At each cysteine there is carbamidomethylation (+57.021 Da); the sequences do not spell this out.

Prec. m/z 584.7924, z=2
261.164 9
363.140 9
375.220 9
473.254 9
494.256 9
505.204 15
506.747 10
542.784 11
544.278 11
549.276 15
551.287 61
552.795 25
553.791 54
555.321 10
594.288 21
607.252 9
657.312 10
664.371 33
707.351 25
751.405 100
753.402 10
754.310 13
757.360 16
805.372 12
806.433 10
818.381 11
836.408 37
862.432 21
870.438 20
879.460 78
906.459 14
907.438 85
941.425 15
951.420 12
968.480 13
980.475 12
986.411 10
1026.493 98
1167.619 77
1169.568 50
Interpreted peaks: y4 = 494.26, y5 = 551.29, y6 = 664.37, y7 = 751.41, y8 = 879.46, y9 = 1026.49, y10(2+) = 549.28, b5 = 505.20, b9 = 951.42, y8-17 = 862.43, b7-18 = 657.31
Proposed sequence: AAM(+15.99)QSLGFEAK
Certainty: confident
Modifications: oxidation on M3
Elemental formula: C50H81N13O17S
Calculated mass: 1167.5594 Da
Matched intensity: 42%
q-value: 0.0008
Measured neutral mass: 1167.570 Da
Residues the ladder does not order: F8-E9, A10-K11

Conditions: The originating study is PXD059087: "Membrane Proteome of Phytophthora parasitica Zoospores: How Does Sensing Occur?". Biological source: Phytophthora nicotianae. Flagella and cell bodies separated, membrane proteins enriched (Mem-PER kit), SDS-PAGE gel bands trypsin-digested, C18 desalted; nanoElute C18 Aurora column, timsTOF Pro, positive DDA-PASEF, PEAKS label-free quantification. Sample conditions: material: zoospore flagella membrane fraction; time: zoospore stage; medium: V8 liquid medium, then 2% water agar for 7 days, zoospores released in water; extract: membrane-enriched (Mem-PER), SDS-PAGE gel band in-gel tryptic digest. The digest was prepared with trypsin. Acquired on timsTOF Pro.